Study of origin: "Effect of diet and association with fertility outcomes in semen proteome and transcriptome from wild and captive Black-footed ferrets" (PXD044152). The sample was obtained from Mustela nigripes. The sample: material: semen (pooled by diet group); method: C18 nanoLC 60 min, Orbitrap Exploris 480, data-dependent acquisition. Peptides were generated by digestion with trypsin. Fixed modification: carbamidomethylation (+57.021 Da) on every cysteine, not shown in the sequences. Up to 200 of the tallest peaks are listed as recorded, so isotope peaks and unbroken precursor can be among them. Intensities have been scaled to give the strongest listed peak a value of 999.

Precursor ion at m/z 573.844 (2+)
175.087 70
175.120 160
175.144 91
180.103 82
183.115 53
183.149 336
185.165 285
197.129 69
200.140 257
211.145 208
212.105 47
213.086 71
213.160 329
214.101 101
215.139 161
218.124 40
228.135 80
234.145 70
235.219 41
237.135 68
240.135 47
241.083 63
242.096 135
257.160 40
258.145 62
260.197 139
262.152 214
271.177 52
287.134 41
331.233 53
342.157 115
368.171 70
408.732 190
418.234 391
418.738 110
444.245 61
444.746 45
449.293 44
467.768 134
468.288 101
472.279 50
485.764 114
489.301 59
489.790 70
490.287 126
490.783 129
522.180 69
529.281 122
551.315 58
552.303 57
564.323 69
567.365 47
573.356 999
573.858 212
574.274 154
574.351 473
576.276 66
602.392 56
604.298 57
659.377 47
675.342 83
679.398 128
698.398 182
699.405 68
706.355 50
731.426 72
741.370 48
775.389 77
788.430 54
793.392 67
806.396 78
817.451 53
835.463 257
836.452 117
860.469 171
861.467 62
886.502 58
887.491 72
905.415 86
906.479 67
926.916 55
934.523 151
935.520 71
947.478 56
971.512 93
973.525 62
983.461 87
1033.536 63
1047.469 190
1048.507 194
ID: IVVHMVHALK (99%)
PTMs: none
Monoisotopic mass: 1145.6743 Da
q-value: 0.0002
Order not fixed by the main ion series: I1-V2, L9-K10
Identified fragments: y2 (260.197); y3 (331.233); y4 (468.288); y5 (567.365); y6 (698.398); y7 (835.463); y7++ (418.234); y8 (934.523); y8++ (467.768); b2 (213.160); b4 (449.293); b6 (679.398); b7++ (408.732); b8 (887.491); b8++ (444.245); a2 (185.165); y7++ isotope (418.738); b8++ isotope (444.746); y6 isotope (699.405); y8 isotope (935.520)